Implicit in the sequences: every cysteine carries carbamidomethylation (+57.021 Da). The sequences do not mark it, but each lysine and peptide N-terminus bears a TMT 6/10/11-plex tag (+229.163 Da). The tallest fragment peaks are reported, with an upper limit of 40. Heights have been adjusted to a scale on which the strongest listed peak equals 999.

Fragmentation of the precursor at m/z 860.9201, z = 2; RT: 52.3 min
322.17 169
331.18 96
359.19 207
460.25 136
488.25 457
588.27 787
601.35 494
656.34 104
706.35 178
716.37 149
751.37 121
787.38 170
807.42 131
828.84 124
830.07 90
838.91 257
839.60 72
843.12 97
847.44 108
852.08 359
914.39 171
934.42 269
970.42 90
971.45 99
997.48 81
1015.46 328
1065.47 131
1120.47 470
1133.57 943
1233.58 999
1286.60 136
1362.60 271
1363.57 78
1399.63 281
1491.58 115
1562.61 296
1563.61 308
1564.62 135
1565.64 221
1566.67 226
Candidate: EEPAMSMDAN(-17.03)GK (favoured)
Fragment matches:
331.18,a1
359.19,b1
460.25,a2
488.25,b2
601.35,y4
656.34,b4
716.37,y5
787.38,b5
847.44,y6
852.08,prec-H2O++
934.42,y7
1065.47,y8
1120.47,b8
1233.58,y10
1362.60,y11
1363.57,y11 13C

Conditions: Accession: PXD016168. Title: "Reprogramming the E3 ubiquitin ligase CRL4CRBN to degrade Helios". The sample was sourced from Homo sapiens. Recorded for this sample: run type: fraction series; strain: Jurkat; material: cells; health: T-cell acute lymphoblastic leukemia cell line; time: 4 hours; tmt channels: vehicle (DMSO) x3, ALV1 1 µM, ALV2 1 µM; fraction: 6. The enzyme used for digestion was trypsin. The peptide ions were fragmented by CID; the mass spectrometer was Orbitrap Fusion Lumos. Fragment tolerance: 0.5 m/z.